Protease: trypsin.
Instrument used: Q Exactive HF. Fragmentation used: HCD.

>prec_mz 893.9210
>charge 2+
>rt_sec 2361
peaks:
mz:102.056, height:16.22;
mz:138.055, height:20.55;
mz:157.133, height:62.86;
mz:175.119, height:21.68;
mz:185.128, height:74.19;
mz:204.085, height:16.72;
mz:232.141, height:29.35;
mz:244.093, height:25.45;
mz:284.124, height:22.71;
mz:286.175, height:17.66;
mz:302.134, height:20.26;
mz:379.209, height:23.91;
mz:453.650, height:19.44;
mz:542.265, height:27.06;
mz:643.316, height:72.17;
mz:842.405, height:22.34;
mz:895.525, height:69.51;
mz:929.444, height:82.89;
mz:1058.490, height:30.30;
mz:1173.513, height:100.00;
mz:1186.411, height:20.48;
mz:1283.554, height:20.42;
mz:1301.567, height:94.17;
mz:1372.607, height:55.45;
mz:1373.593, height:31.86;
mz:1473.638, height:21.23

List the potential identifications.
LAETAQDESQATYFGR, fairly high, 90%

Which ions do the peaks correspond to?
| m/z | ion |
|---|---|
| 102.056 | imm E |
| 157.133 | a2+ |
| 175.119 | y1+ |
| 185.128 | b2+ |
| 232.141 | y2+ |
| 244.093 | QD internal |
| 284.124 | AET-H2O internal |
| 286.175 | a3+ |
| 302.134 | AET internal |
| 379.209 | y3+ |
| 542.265 | y4+ |
| 643.316 | y5+ |
| 842.405 | y7+ |
| 929.444 | y8+ |
| 1058.490 | y9+ |
| 1173.513 | y10+ |
| 1283.554 | y11-H2O+ |
| 1301.567 | y11+ |
| 1372.607 | y12+ |
| 1473.638 | y13+ |

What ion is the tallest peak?
m/z 1173.513 is labelled y10+, which refers to the last 10 residues (DESQATYFGR), charge 1+.

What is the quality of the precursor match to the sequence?
The expected m/z is 893.9158, making the error +5.9 ppm.

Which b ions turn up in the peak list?
b2.

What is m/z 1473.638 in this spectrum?
The identity of the m/z 1473.638 peak is y13+: the last 13 residues (TAQDESQATYFGR), charge 1+.